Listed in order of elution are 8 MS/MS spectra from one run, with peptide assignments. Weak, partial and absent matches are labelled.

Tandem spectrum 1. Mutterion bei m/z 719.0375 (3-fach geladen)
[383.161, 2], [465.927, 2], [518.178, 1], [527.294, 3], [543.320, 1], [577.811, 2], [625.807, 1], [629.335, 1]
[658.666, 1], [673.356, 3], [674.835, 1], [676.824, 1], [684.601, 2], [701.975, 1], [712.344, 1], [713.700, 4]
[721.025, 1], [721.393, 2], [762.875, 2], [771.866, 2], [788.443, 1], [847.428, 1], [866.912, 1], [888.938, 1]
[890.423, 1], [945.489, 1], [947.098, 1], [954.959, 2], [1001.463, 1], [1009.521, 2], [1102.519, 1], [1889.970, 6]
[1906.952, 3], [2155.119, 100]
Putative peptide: HKVYAC(+57.02)E(+14.02)VTHQGLSSPVTK
Conf.: 0.20
Alternatives: HK(+14.02)VYAC(+57.02)EVTHQGLSSPVTK (confidence 0.15)
Too few site-determining ions to place the modification firmly.
Marked peaks for the first candidate:
y10++ 527.294
y11++ 577.811
y8+ 788.443
y17++ 945.489
y18++ 1009.521
b9+ 1102.519
y17+ 1889.970

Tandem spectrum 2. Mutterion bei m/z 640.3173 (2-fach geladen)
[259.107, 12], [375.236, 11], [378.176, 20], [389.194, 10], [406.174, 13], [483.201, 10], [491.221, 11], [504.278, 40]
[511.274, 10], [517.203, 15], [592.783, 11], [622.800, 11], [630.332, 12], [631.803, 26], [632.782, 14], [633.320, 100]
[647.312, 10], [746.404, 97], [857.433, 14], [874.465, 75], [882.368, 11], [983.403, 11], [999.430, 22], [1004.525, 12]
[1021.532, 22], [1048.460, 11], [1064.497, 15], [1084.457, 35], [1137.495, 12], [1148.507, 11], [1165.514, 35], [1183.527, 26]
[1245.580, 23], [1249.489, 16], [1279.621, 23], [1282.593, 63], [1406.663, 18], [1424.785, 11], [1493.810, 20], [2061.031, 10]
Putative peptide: GSNFQLEEISR
Conf.: 0.99
Marked peaks:
b3+ 259.107
y3+ 375.236
a4+ 378.176
b4+ 406.174
y4+ 504.278
y8++ 511.274
b5-NH3+ 517.203
precursor-NH3++ 631.803
y5+ 633.320
b6+ 647.312
y6+ 746.404
y7-NH3+ 857.433
y7+ 874.465
y8+ 1021.532

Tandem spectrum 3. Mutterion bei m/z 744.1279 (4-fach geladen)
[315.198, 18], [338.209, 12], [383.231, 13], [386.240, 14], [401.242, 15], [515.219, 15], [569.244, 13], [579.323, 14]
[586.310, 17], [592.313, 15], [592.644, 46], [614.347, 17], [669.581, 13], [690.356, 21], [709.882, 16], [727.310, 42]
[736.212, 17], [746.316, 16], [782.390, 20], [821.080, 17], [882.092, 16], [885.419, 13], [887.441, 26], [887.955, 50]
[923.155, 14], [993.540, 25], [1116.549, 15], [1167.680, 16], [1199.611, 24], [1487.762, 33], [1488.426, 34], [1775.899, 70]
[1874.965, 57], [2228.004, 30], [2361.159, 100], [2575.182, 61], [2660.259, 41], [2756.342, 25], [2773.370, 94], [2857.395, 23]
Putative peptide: SLLSNVEGDNAVPMQHN(+0.98)NRPTQPLKGR
Conf.: 0.25
Alternatives: SLLSNVEGDNAVPMQHNN(+0.98)RPTQPLKGR (confidence 0.25); SLLSNVEGDNAVPMQHNNRPTQ(+0.98)PLKGR (confidence 0.05)
Too few site-determining ions to place the modification firmly.
Marked peaks for the first candidate:
b4-H2O+ 383.231
b4+ 401.242
y15+++ 592.313
b6+ 614.347
y12++ 709.882
b8-H2O+ 782.390
y24+++ 887.441
y15++ 887.955
b12+ 1199.611
y24+ 2660.259
y25-NH3+ 2756.342
y25+ 2773.370

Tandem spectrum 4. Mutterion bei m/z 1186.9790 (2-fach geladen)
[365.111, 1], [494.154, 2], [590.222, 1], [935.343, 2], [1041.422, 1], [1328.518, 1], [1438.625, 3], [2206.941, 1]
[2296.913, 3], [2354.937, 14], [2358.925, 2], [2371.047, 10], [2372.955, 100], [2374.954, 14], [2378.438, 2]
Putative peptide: QYWEYQFQHQPSQEEC(+57.02)EG
Conf.: 0.90
Marked peaks:
y3+ 365.111
y4+ 494.154
b4-NH3+ 590.222
y8+ 935.343
y16++ 1041.422
y11+ 1328.518
b10+ 1438.625
precursor+ 2372.955

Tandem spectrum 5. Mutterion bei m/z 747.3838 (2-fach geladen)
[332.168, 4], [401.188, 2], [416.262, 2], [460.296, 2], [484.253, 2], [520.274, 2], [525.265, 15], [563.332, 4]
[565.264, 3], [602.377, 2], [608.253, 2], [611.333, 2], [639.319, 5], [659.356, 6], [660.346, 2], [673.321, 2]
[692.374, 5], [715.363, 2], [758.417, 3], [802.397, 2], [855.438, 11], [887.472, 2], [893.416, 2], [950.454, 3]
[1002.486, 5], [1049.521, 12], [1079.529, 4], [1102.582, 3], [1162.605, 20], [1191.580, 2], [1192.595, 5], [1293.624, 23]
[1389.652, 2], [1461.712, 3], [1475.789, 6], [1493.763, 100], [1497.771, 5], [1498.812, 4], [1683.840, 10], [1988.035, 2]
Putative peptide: SLMLH(+57.02)YEFLQR
Conf.: 0.75
Marked peaks:
b3+ 332.168
y3+ 416.262
y7++ 525.265
y4+ 563.332
a5+ 611.333
b5+ 639.319
y5+ 692.374
b6+ 802.397
y6+ 855.438
y7+ 1049.521
y8+ 1162.605
b9+ 1191.580
y9+ 1293.624
precursor+ 1493.763

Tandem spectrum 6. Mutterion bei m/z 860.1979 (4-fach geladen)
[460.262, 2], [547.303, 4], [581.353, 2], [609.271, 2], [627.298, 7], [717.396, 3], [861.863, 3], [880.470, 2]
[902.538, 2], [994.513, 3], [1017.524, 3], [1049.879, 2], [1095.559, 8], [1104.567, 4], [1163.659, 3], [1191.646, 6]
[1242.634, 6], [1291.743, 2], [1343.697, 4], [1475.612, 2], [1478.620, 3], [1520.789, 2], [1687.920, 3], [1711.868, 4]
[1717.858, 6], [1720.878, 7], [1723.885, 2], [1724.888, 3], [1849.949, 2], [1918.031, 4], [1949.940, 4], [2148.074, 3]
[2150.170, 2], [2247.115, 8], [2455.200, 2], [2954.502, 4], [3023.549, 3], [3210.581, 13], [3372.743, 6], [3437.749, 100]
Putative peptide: KVADALTNAVAHVDDM(+15.99)PNALSALSDLHAHK(+27.99)LR
Conf.: 0.30
Alternatives: KVADALTNAVAHVDDMP(+15.99)NALSALSDLHAHK(+27.99)LR (confidence 0.05)
Too few site-determining ions to place the modification firmly.
Marked peaks for the first candidate:
y4+ 581.353
y7+ 902.538
a12+ 1163.659
b12+ 1191.646
b15+ 1520.789
y17+ 1918.031
b19+ 1949.940
y19+ 2148.074
y20+ 2247.115
y22+ 2455.200
y30+ 3210.581
precursor+ 3437.749

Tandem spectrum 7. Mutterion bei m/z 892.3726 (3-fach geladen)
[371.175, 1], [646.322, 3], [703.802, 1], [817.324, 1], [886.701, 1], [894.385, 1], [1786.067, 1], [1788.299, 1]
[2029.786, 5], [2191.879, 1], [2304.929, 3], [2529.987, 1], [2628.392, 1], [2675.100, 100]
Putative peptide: C(+57.02)PINC(+57.02)LLGDFGPWSDC(+57.02)DPC(+57.02)IEK plus a sodium ion in place of a proton (+21.982 Da), site not determined
Conf.: 0.40
Marked peaks:
b3+ 371.175
y5+ 646.322
precursor-NH3+++ 886.701
b17+ 2029.786
y19+ 2304.929
precursor+ 2675.100

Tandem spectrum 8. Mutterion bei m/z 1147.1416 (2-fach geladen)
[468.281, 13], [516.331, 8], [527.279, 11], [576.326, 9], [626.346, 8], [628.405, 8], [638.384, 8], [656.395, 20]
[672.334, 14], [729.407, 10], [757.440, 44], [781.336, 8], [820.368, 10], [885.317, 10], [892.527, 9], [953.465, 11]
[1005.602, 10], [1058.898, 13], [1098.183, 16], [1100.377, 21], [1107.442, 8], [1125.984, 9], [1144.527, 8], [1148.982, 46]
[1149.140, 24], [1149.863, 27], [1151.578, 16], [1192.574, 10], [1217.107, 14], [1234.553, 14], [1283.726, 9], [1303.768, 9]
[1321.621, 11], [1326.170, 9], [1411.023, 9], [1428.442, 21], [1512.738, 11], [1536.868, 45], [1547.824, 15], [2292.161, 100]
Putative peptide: SIVVSGLTPGVEYVYTIQVLR
Conf.: 0.55
Marked peaks:
b5-H2O+ 468.281
y5+ 628.405
b7-H2O+ 638.384
b7+ 656.395
b8+ 757.440
y7+ 892.527
y13+ 1536.868

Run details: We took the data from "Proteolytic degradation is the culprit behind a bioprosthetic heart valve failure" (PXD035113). Origin (species): Homo sapiens. Cleaved with trypsin. For these measurements the instrument was maXis.